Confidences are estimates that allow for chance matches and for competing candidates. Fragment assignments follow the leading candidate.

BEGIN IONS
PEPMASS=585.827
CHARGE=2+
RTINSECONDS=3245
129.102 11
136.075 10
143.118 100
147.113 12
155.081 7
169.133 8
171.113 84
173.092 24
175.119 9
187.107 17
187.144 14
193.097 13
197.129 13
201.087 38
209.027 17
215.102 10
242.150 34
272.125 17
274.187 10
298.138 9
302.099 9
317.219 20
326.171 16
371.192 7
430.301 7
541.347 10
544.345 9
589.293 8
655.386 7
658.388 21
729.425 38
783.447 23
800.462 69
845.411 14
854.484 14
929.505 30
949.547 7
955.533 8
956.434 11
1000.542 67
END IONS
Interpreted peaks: y1 +K at 147.113; y3 +GI at 317.219; y4 +L at 430.301; y5 +N at 544.345; y6 +N at 658.388; y7 +A at 729.425; y8 +A at 800.462; y9 +E at 929.505; y10 +A at 1000.542; b2 +AV at 171.113; b3 +A at 242.150; b4 +E at 371.192; y1-H2O at 129.102; a2 at 143.118; internal AE-CO at 173.092; internal AE at 201.087; internal AEA at 272.125
First choice: AVAEAANNLGIK
Chance of being right: 99%
Modifications: none | Formula: C50H87N15O17 | Calculated mass: 1169.6404 Da | Matched intensity: 69% | Bond coverage: 9 of 11 | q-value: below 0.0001 | Species: Liquorilactobacillus hordei | Stretches of unproven order: A1-V2, G10-I11

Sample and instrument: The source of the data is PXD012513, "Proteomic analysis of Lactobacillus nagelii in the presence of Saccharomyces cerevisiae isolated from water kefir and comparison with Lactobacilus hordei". Recorded for this sample: organism: Liquorilactobacillus hordei; strain: TMW 1.1822; material: whole culture cells; treatment: none (single culture); time: 10 hour; medium: water kefir medium. The peptides result from digestion with trypsin. MS instrument: Q Exactive HF | fragmentation: HCD.